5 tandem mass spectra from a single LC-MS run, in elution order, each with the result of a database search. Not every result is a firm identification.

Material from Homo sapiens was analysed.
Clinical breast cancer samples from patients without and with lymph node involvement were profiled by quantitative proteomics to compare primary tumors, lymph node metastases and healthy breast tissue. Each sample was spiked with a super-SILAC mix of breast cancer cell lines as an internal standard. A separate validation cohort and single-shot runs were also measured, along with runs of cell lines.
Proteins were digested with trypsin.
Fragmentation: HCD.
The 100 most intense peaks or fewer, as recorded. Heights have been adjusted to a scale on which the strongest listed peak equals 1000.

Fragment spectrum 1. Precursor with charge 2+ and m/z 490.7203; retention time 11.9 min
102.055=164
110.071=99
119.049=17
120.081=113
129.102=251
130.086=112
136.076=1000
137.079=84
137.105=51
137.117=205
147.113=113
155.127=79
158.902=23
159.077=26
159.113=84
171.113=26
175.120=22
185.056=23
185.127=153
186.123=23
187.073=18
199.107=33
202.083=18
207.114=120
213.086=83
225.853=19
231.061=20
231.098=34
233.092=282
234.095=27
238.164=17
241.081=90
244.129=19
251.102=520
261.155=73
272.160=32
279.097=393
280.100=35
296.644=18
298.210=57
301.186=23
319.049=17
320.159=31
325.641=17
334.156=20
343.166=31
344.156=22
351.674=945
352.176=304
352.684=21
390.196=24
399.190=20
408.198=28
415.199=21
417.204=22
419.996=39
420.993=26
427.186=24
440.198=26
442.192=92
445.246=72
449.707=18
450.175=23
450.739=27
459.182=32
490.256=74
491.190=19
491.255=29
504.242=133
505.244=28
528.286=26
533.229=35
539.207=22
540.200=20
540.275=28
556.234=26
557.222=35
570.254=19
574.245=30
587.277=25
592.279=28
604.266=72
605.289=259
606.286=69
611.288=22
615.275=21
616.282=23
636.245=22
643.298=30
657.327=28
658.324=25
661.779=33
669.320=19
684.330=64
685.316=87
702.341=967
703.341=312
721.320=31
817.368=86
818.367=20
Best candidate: YDPTNENK (confidence 99%)
Precursor error: +1.4 ppm; Backbone bonds with an ion: 7 of 7; Protein's organism: Homo sapiens
Peaks accounted for:
m/z 102.06: immonium E
m/z 129.10: y1-H2O
m/z 130.09: y1-NH3
m/z 136.08: immonium Y
m/z 137.08: immonium Y M+1
m/z 147.11: y1
m/z 171.11: int. PT-CO
m/z 199.11: int. PT
m/z 213.09: int. DP
m/z 244.13: y2-NH3
m/z 251.10: a2
m/z 261.16: y2
m/z 279.10: b2
m/z 280.10: b2 M+1
m/z 351.67: y6(2+)
m/z 352.18: y6(2+) M+1
m/z 390.20: y3
m/z 442.19: int. PTNE
m/z 459.18: int. TNEN
m/z 504.24: y4
m/z 505.24: y4 M+1
m/z 556.23: int. PTNEN
m/z 587.28: y5-H2O
m/z 605.29: y5
m/z 684.33: y6-H2O
m/z 685.32: y6-NH3
m/z 702.34: y6
m/z 703.34: y6 M+1
m/z 817.37: y7
m/z 818.37: y7 M+1

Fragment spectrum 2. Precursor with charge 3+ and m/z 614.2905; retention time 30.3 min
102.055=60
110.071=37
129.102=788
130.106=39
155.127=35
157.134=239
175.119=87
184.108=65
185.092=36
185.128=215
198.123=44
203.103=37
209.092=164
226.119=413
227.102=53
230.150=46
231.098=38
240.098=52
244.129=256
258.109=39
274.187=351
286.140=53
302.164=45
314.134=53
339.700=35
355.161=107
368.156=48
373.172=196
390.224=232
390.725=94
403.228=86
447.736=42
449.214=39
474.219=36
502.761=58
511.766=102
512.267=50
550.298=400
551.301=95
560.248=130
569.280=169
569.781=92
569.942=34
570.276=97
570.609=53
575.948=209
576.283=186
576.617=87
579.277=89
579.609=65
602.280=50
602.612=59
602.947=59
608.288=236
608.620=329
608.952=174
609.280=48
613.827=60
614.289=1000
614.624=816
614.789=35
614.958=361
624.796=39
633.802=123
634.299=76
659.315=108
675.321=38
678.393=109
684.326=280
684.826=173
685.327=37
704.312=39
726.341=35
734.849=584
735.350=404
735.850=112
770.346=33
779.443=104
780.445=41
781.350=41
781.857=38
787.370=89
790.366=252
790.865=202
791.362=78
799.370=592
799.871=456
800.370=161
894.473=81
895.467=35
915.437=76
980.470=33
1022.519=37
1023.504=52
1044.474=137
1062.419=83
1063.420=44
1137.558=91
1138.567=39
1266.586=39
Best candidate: DKETTENEN[+0.9840]TKFEVR (confidence 65%); DKETTEN[+0.9840]ENTKFEVR (confidence 35%)
Localization is not certain.
Protein's organism: Homo sapiens
Peaks accounted for for the leading candidate:
m/z 102.06: immonium E
m/z 175.12: y1
m/z 185.09: int. TT-H2O
m/z 203.10: int. TT
m/z 226.12: b2-H2O
m/z 227.10: b2-NH3
m/z 230.15: int. TK
m/z 231.10: int. ET
m/z 244.13: b2
m/z 274.19: y2
m/z 339.70: y5(2+)
m/z 355.16: b3-H2O
m/z 373.17: b3
m/z 390.22: y6(2+)
m/z 390.73: y6(2+) M+1
m/z 403.23: y3
m/z 447.74: y7(2+)
m/z 474.22: b4
m/z 550.30: y4
m/z 551.30: y4 M+1
m/z 569.28: y9(2+)
m/z 569.78: y9(2+) M+1
m/z 575.95: y14(3+)
m/z 576.28: y14(3+) M+1
m/z 576.62: y14(3+) M+2
m/z 608.29: p-H2O(3+)
m/z 608.62: p-NH3(3+)
m/z 608.95: p-NH3(3+) M+1
m/z 614.29: p(3+)
m/z 614.62: p(3+) M+1
m/z 614.96: p(3+) M+2
m/z 624.80: y10-H2O(2+)
m/z 633.80: y10(2+)
m/z 634.30: y10(2+) M+1
m/z 675.32: y11-H2O(2+)
m/z 678.39: y5
m/z 684.33: y11(2+)
m/z 684.83: y11(2+) M+1
m/z 685.33: y11(2+) M+2
m/z 704.31: b6
m/z 726.34: y12-NH3(2+)
m/z 734.85: y12(2+)
m/z 735.35: y12(2+) M+1
m/z 735.85: y12(2+) M+2
m/z 779.44: y6
m/z 780.45: y6 M+1
m/z 790.37: y13-H2O(2+)
m/z 790.87: y13-H2O(2+) M+1
m/z 791.36: y13-H2O(2+) M+2
m/z 799.37: y13(2+)
m/z 799.87: y13(2+) M+1
m/z 800.37: y13(2+) M+2
m/z 894.47: y7
m/z 1023.50: y8
m/z 1062.42: b9
m/z 1063.42: b9 M+1
m/z 1137.56: y9
m/z 1138.57: y9 M+1
m/z 1266.59: y10

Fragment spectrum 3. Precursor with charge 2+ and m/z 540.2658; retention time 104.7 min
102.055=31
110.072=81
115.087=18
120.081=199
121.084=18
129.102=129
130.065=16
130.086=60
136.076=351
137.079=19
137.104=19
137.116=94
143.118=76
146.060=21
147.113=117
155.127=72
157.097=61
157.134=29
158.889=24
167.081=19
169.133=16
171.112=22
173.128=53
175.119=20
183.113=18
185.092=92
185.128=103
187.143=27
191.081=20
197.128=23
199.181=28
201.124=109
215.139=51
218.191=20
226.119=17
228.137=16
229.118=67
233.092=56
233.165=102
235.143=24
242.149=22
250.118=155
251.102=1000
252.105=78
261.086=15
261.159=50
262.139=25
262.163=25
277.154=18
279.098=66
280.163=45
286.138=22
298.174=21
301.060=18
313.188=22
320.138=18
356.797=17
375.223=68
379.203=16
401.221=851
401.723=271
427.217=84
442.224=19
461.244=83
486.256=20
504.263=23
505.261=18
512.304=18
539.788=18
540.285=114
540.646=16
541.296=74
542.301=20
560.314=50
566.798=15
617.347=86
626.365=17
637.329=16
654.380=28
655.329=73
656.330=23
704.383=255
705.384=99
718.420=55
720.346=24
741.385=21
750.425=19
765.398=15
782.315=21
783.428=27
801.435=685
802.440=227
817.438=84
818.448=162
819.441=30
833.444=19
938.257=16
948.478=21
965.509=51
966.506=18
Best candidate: N[+0.9840]YPSLELDK (confidence 99%)
Precursor error: -1.1 ppm; Backbone bonds with an ion: 7 of 8; Protein's organism: Homo sapiens
Peaks accounted for:
m/z 102.06: immonium E
m/z 129.10: y1-H2O
m/z 130.09: y1-NH3
m/z 136.08: immonium Y
m/z 137.08: immonium Y M+1
m/z 147.11: y1
m/z 157.10: int. PS-CO
m/z 167.08: int. PS-H2O
m/z 173.13: int. SL-CO
m/z 183.11: int. SL-H2O
m/z 185.09: int. PS
m/z 201.12: int. SL
m/z 229.12: int. LD
m/z 251.10: a2
m/z 252.11: a2 M+1
m/z 261.09: b2-H2O
m/z 262.14: y2
m/z 279.10: b2
m/z 280.16: int. PSL-H2O
m/z 298.17: int. PSL
m/z 375.22: y3
m/z 401.22: y7(2+)
m/z 401.72: y7(2+) M+1
m/z 427.22: int. PSLE
m/z 486.26: y4-H2O
m/z 504.26: y4
m/z 617.35: y5
m/z 655.33: int. PSLELD
m/z 656.33: int. PSLELD M+1
m/z 704.38: y6
m/z 705.38: y6 M+1
m/z 783.43: y7-H2O
m/z 801.44: y7
m/z 802.44: y7 M+1

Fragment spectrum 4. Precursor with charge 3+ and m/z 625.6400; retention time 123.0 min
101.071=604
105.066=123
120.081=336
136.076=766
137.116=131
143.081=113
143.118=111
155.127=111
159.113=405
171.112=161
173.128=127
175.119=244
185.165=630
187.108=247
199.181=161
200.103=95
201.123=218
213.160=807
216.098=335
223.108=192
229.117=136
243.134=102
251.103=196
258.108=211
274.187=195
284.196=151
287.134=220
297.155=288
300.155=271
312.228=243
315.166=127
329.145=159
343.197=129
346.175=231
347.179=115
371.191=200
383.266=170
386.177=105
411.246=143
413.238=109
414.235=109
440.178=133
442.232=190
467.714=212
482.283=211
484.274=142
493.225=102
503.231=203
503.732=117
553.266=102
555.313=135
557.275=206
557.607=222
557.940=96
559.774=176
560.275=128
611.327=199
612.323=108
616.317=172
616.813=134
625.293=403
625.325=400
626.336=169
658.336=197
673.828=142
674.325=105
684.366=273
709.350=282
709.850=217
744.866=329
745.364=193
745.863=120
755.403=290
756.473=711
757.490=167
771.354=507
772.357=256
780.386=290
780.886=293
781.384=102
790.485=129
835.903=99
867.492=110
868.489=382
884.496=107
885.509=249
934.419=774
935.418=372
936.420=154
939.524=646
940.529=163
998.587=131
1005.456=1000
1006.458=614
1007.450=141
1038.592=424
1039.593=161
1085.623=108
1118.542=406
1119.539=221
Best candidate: VSQAAADLLAYC[+57.0215]EAHVR with an M+1 precursor (confidence 85%); anything else (confidence 15%)
Backbone bonds with an ion: 15 of 16; Protein's organism: Homo sapiens
Peaks accounted for:
m/z 101.07: immonium Q
m/z 136.08: immonium Y
m/z 159.11: a2
m/z 175.12: y1
m/z 187.11: b2
m/z 258.11: int. AAD
m/z 274.19: y2
m/z 287.13: int. SQA
m/z 297.16: b3-H2O
m/z 300.16: int. ADL
m/z 315.17: b3
m/z 329.15: int. AAAD
m/z 371.19: int. AADL
m/z 386.18: y6(2+)
m/z 411.25: y3
m/z 413.24: int. ADLL
m/z 467.71: y7(2+)
m/z 482.28: y4
m/z 503.23: y8(2+)
m/z 503.73: y8(2+) M+1
m/z 559.77: y9(2+)
m/z 560.28: y9(2+) M+1
m/z 611.33: y5
m/z 616.32: y10(2+)
m/z 616.81: y10(2+) M+1
m/z 673.83: y11(2+)
m/z 674.33: y11(2+) M+1
m/z 709.35: y12(2+)
m/z 709.85: y12(2+) M+1
m/z 744.87: y13(2+)
m/z 745.36: y13(2+) M+1
m/z 745.86: y13(2+) M+2
m/z 771.35: y6
m/z 772.36: y6 M+1
m/z 780.39: y14(2+)
m/z 780.89: y14(2+) M+1
m/z 781.38: y14(2+) M+2
m/z 835.90: y15-NH3(2+)
m/z 934.42: y7
m/z 935.42: y7 M+1
m/z 936.42: y7 M+2
m/z 1005.46: y8
m/z 1006.46: y8 M+1
m/z 1118.54: y9
m/z 1119.54: y9 M+1

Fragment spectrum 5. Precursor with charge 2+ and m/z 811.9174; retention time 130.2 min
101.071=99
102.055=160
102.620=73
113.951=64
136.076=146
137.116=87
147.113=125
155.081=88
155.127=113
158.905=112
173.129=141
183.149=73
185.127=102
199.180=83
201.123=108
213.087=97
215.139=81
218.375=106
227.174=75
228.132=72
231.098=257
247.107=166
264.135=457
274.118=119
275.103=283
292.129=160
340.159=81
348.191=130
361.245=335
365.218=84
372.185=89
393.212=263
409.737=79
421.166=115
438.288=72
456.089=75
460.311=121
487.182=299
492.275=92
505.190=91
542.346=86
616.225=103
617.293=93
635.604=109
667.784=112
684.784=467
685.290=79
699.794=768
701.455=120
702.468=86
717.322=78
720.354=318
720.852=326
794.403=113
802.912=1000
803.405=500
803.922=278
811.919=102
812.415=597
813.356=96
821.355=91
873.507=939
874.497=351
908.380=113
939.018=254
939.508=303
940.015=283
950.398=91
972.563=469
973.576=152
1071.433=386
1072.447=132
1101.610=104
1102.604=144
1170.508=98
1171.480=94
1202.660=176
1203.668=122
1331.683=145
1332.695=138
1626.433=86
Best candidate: QYETEVGDLQVTIK (confidence 99%)
Precursor error: +0.2 ppm; Backbone bonds with an ion: 9 of 13; Protein's organism: Homo sapiens
Peaks accounted for:
m/z 101.07: a1
m/z 102.06: immonium E
m/z 136.08: immonium Y
m/z 147.11: y1
m/z 264.14: a2
m/z 274.12: b2-H2O
m/z 275.10: b2-NH3
m/z 292.13: b2
m/z 361.25: y3
m/z 421.17: b3
m/z 460.31: y4
m/z 505.19: b4-NH3
m/z 701.46: y6
m/z 802.91: p-H2O(2+)
m/z 811.92: p(2+)
m/z 873.51: y8
m/z 972.56: y9
m/z 1101.61: y10
m/z 1202.66: y11
m/z 1203.67: y11 M+1
m/z 1331.68: y12
m/z 1332.70: y12 M+1